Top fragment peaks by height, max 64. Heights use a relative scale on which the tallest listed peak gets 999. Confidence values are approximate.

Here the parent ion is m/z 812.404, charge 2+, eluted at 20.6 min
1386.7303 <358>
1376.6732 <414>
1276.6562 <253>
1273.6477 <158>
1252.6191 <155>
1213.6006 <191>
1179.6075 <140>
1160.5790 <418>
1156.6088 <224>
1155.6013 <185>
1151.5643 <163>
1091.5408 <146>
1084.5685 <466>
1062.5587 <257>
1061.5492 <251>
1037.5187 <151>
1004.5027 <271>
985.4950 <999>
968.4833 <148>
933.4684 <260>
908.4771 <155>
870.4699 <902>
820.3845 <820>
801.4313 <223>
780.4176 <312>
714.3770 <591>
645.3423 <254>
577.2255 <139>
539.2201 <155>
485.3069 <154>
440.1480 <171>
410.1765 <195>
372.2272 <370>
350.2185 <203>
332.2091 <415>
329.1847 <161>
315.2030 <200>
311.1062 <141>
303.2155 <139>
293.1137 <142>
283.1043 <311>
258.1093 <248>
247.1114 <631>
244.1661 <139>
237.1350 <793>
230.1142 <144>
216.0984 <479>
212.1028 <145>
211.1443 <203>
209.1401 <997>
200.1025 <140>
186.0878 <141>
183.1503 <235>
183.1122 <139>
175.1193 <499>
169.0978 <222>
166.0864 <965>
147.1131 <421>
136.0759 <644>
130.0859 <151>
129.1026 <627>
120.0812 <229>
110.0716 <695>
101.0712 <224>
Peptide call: VGSQTFALPYSDNPK
Confidence: 99%
Monoisotopic mass: 1622.7940 Da | Intensity explained: 20% | Backbone bonds with an ion: 7 of 14 | Source protein: Uncharacterized protein (VC_0174, Q9KVH2)
Explained peaks: 147.1131 y1, 244.1661 y2, 820.3845 y7, 933.4684 y8, 1004.5027 y9, 1252.6191 y11, 1151.5643 b11, 130.0859 y1-NH3, 129.1026 a2, 101.0712 imm Q, 120.0812 imm F, 136.0759 imm Y

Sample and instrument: The material is from Vibrio cholerae O1 biovar El Tor str. N16961. Sample conditions: strain: N16961; material: membrane fraction; fraction: gel band 10. Proteins were cut into peptides with trypsin. Data acquired on Orbitrap Fusion Lumos.